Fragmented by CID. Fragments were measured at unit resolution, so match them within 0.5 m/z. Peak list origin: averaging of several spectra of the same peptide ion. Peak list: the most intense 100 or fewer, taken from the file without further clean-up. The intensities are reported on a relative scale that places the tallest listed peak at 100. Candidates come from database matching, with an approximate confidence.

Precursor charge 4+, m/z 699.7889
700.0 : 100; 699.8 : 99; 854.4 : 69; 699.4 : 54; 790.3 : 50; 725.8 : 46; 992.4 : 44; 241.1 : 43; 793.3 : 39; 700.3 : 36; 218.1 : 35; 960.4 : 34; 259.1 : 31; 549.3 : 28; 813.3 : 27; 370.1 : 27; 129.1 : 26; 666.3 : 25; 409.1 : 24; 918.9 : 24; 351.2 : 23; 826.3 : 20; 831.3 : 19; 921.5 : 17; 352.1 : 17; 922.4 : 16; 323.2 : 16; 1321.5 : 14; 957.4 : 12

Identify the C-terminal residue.
K (lysine).

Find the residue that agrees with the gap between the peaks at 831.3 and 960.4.
Measured gap 129.1 versus residue mass 129.0: a match to glutamate (E).

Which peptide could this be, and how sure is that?
EKEEGEEEEGAEEEEAAKDESEDAK [very strong, 98%]

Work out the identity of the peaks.
218.1 (y(2)), 549.3 (y(5)), 793.3 (y(7)), 921.5 (y(8)), 992.4 (y(9)), 1321.5 (y(12)), 725.8 (y(13)(2+)), 790.3 (y(14)(2+)), 826.3 (y(15)(2+)), 854.4 (y(16)(2+)), 918.9 (y(17)(2+)), 259.1 (b(4)(2+)), 831.3 (b(7)), 960.4 (b(8)), 129.1 (y(1)-H2O), 241.1 (b(2)-NH3), 370.1 (b(3)-NH3), 813.3 (b(7)-H2O)

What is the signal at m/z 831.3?
The peak at m/z 831.3 is assigned to b(7), which represents the first 7 residues (EKEEGEE), charge 1+.

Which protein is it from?
Neurofilament light polypeptide (Nefl, P19527), residues 483 to 507.

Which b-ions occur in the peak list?
b4, b7 and b8.